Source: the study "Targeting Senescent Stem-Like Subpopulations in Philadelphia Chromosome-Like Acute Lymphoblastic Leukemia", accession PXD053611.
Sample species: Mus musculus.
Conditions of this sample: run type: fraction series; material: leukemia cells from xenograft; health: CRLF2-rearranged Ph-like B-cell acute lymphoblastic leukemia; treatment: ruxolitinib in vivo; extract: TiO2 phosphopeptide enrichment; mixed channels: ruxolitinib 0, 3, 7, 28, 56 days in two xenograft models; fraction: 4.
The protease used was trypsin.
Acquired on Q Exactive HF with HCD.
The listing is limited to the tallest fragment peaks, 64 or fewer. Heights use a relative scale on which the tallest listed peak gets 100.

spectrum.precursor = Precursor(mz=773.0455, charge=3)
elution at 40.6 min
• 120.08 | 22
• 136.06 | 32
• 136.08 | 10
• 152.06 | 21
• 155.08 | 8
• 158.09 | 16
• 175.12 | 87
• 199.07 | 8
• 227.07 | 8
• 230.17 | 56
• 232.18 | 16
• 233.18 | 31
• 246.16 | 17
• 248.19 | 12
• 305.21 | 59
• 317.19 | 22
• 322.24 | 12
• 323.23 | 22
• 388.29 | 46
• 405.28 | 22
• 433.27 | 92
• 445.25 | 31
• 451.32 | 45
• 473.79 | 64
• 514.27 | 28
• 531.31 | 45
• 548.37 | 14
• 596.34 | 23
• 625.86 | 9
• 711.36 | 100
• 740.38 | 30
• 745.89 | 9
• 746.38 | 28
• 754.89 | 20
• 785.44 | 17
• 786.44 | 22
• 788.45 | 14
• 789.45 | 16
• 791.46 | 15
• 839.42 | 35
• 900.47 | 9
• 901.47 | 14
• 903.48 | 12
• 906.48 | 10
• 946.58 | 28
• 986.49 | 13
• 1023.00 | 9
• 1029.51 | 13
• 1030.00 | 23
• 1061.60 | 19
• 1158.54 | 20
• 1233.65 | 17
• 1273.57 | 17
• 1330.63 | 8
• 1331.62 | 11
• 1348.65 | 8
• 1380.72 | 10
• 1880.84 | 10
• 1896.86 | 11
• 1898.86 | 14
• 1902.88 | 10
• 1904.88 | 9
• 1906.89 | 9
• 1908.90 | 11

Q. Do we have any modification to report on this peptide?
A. Yes, namely a TMTpro tag on the N-terminus, a TMTpro tag on K9 and phosphorylation on S10.

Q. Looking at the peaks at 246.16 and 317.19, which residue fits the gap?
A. The spacing of 71.03 matches alanine (A), whose residue mass is 71.04.

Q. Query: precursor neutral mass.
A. Result 2316.115 Da; calc: (m/z − 1.00728) × 3.

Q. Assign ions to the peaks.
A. 175.12 (y1), 246.16 (y2), 317.19 (y3), 445.25 (y4), 1331.62 (y9), 433.27 (b1), 596.34 (b2), 711.36 (b3), 839.42 (b4), 986.49 (b5), 1158.54 (b7), 1273.57 (b8), 158.09 (y1-NH3), 514.27 (y5-H3PO4), 946.58 (y6-H3PO4), 473.79 (y6-H3PO4++), 1061.60 (y7-H3PO4), 531.31 (y7-H3PO4++), 1233.65 (y9-H3PO4), 1380.72 (y10-H3PO4), 754.89 (y11-H3PO4++), 405.28 (a1), 740.38 (prec-H3PO4+++), 120.08 (immonium F), 136.08 (immonium Y), 305.21 (cleaved tag)

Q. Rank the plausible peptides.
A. [TMTpro]-QYDQFGDDK[TMTpro]S[Phospho]QAAR
Conf.: very strong

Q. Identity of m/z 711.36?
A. Ion: b3. m/z: 711.36. Corresponds to the first 3 residues (QYD), charge 1+.

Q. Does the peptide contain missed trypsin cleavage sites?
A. The chain stayed uncut after K9, which makes 1.

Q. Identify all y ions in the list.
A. y1, y2, y3, y4 and y9.